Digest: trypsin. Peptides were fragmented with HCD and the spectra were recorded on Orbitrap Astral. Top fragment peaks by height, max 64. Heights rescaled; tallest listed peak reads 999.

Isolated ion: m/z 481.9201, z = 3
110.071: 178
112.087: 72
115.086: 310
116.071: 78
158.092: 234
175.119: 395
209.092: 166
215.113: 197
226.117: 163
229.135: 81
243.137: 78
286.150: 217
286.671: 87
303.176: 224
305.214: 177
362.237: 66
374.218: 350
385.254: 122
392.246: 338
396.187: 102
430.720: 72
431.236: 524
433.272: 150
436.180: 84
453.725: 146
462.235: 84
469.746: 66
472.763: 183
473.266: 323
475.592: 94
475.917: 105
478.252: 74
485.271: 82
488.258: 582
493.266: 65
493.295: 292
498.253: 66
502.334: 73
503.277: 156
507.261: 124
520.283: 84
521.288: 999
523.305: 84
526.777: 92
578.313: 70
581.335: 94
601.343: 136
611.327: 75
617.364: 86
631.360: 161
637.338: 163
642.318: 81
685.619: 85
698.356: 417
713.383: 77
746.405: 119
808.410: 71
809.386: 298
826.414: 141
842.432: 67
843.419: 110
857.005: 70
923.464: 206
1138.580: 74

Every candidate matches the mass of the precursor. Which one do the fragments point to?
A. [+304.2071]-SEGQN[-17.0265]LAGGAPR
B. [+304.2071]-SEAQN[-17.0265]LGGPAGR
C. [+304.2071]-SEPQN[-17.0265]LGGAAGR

C fits best. The number of matched b and y ions is 6 for A, 6 for B and 14 for C.

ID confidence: 0.90
Peaks accounted for: {"112.087": "Imm-R-NH3", "158.092": "y1-NH3", "175.119": "y1", "215.113": "y2-NH3", "226.117": "int(PQ)", "286.150": "y3-NH3", "303.176": "y3", "305.214": "whole tag", "374.218": "y4", "392.246": "b1", "396.187": "int(QN[-17.0265]LG)", "431.236": "y5", "453.725": "y10-NH3^2", "462.235": "y10^2", "475.917": "prec-H2O^3", "488.258": "y6", "493.295": "a2", "503.277": "b2-H2O", "521.288": "b2", "601.343": "y7", "698.356": "y8", "746.405": "b4", "809.386": "y9-NH3", "826.414": "y9", "843.419": "b5", "923.464": "y10"}